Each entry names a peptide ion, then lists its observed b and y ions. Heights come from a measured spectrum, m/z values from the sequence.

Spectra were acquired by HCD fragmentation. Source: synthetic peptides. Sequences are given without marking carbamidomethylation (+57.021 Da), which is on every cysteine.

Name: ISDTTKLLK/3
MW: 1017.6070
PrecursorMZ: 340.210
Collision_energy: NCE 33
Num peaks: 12
147.113 100 y1
201.123 9 b2
260.197 46 y2
352.239 11 y6++
373.281 33 y3
409.753 10 y7++
453.269 11 y8++
501.376 26 y4
602.424 38 y5
646.341 20 b6
703.471 36 y6
818.498 8 y7

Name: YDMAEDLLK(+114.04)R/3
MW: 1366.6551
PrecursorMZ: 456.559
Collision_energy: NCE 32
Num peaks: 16
175.119 33 y1
209.132 1 y2++
265.674 3 y3++
279.098 50 b2
322.216 3 y4++
410.138 19 b3
417.257 83 y2
479.769 4 y7++
481.175 8 b4
530.341 100 y3
610.218 4 b5
643.425 34 y4
725.245 10 b6
758.452 51 y5
887.495 37 y6
958.532 36 y7

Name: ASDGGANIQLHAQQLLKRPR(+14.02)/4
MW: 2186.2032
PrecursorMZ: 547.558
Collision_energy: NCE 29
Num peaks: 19
159.076 43 b2
274.103 5 b3
331.125 3 b4
458.621 3 y11+++
501.307 5 y12+++
539.002 16 y13+++
562.357 17 y9++
577.016 49 y14+++
600.695 39 y15+++
619.703 40 y16+++
630.886 39 y10++
638.710 100 y17+++
677.052 97 y18+++
687.428 40 y11++
706.063 21 y19+++
751.457 70 y12++
807.999 25 y13++
865.021 31 y14++
929.050 5 y16++

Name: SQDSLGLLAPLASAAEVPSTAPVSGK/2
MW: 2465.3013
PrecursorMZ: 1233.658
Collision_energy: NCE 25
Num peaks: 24
291.166 3 y3
487.287 20 y5
531.241 3 b5
558.325 8 y6
588.262 3 b6
701.346 12 b7
814.430 20 b8
843.457 61 y9
885.468 39 b9
942.525 11 y10
1071.568 8 y11
1095.604 3 b11
1142.605 8 y12
1166.642 8 b12
1213.642 6 y13
1300.674 14 y14
1371.711 8 y15
1484.796 2 y16
1524.790 5 b16
1581.848 100 y17
1623.859 18 b17
1652.885 38 y18
1765.969 15 y19
1980.028 3 b21

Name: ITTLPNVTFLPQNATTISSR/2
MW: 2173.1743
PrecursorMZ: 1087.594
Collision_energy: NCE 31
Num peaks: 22
175.119 2 y1
215.139 6 b2
262.151 2 y2
316.187 8 b3
349.183 9 y3
429.271 3 b4
462.267 3 y4
537.781 2 y10++
563.315 4 y5
664.362 4 y6
735.400 3 y7
739.435 2 b7
849.442 3 y8
873.463 5 y16++
977.501 2 y9
1074.554 100 y10
1187.638 26 y11
1334.706 21 y12
1435.754 35 y13
1534.822 5 y14
1648.865 4 y15
1745.918 40 y16

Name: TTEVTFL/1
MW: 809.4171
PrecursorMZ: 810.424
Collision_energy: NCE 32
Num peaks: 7
203.103 40 b2
279.170 44 y2
332.145 100 b3
380.218 13 y3
431.214 39 b4
532.261 18 b5
679.330 6 b6

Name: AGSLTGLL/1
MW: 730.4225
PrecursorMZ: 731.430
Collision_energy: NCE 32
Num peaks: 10
129.066 5 b2
132.102 5 y1
216.098 89 b3
245.186 51 y2
302.207 13 y3
329.182 35 b4
403.255 55 y4
430.230 73 b5
487.251 100 b6
600.335 58 b7

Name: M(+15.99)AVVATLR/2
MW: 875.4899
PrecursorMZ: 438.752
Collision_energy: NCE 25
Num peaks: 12
175.119 4 y1
219.080 46 b2
280.182 2 y5++
288.203 2 y2
318.148 50 b3
329.716 1 y6++
389.251 10 y3
417.217 4 b4
460.288 41 y4
559.356 100 y5
658.425 58 y6
729.462 14 y7